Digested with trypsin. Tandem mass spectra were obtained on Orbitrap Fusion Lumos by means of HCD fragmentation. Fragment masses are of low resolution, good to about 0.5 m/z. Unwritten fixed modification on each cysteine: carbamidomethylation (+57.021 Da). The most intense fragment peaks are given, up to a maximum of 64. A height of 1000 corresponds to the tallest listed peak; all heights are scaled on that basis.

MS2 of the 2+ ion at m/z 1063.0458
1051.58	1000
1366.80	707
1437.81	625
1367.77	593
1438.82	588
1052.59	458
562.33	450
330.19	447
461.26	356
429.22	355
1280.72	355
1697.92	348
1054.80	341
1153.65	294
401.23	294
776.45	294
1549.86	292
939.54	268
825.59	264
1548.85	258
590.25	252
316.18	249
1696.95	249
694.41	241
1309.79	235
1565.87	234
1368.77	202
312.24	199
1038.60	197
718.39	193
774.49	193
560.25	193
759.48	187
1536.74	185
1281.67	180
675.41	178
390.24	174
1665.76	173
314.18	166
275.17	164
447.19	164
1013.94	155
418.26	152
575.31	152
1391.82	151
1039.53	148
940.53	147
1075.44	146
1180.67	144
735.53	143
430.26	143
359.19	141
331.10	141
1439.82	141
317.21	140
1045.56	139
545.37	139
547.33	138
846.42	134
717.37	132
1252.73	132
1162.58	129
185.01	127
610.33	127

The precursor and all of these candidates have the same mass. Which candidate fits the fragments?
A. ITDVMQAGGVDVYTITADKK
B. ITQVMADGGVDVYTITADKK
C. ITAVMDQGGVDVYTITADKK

Choice A, ITDVMQAGGVDVYTITADKK.

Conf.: very strong
Explained peaks: 275.17 is y2, 312.24 is b3-H2O, 330.19 is b3, 390.24 is y3, 401.23 is a4, 429.22 is b4, 430.26 is b4 isotope, 461.26 is y4, 545.37 is y5-NH3, 560.25 is b5, 562.33 is y5, 675.41 is y6, 759.48 is b7 or y7-NH3, 776.45 is y7, 939.54 is y8, 940.53 is y8 isotope, 1038.60 is y9, 1039.53 is y9 isotope, 1153.65 is y10, 1252.73 is y11, 1309.79 is y12, 1366.80 is y13, 1367.77 is y13 isotope, 1437.81 is y14, 1438.82 is y14 isotope, 1548.85 is y15-NH3, 1549.86 is y15-NH3 isotope, 1565.87 is y15, 1696.95 is y16